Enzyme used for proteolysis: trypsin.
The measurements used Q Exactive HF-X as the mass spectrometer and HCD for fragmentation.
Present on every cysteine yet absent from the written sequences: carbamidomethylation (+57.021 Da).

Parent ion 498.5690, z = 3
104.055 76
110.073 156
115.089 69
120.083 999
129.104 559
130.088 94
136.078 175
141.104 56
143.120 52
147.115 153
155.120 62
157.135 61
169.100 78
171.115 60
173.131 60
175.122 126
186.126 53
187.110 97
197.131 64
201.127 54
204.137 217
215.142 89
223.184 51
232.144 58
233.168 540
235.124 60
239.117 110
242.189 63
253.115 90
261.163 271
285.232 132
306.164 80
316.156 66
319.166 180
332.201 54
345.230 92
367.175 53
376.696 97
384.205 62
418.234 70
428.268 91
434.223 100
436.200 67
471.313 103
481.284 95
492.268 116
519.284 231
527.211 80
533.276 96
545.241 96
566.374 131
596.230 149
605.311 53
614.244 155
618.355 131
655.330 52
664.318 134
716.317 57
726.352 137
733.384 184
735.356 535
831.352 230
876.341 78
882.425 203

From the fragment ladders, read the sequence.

The precursor, m/z 498.5690 with charge state 3+, has neutral mass 1492.685 Da.

y ladder, read from the C-terminal end, beginning with water plus a proton (19.018):
y1 147.115: +128.097 = K
y2 204.137: +57.022 = G
y3 319.166: +115.029 = D
y4 418.234: +99.068 = V
y5 519.284: +101.050 = T
y6 618.355: +99.071 = V
y7 733.384: +115.029 = D
Last y -> MH+ (whole peptide): 760.31 = a stretch of undetermined residues

From a start of one proton (1.007), the b ions read from the N-terminal end:
b2 239.117: +238.110 = a gap consistent with H + T
b ion 367.175: +128.058 = a gap consistent with Q, or A + G
b ion 527.211: +160.036 = C(+57.02)
b ion 614.244: +87.033 = S
b ion 876.341: +262.097 = a gap consistent with D + F, or M + M

From b 614.244, y 733.384 and the neutral mass: 147.07 = F

From these steps alone: {238.110}{128.058}CSFDVTVDGK.

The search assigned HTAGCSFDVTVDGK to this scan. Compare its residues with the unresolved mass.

HT accounts for the 238.110 gap (calc. 238.107).
AG accounts for the 128.058 gap (calc. 128.059).
The whole peptide comes to 1492.662 Da, against 1492.685 measured.

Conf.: 0.99
Ion assignments:
* 110.073 = immonium H
* 120.083 = immonium F
* 129.104 = y1-H2O
* 130.088 = y1-NH3
* 147.115 = y1
* 186.126 = y2-H2O
* 187.110 = y2-NH3
* 204.137 = y2
* 239.117 = b2
* 316.156 = int. DVT
* 319.166 = y3
* 367.175 = b4
* 418.234 = y4
* 519.284 = y5
* 527.211 = b5
* 596.230 = b6-H2O
* 614.244 = b6
* 618.355 = y6
* 733.384 = y7
* 876.341 = b8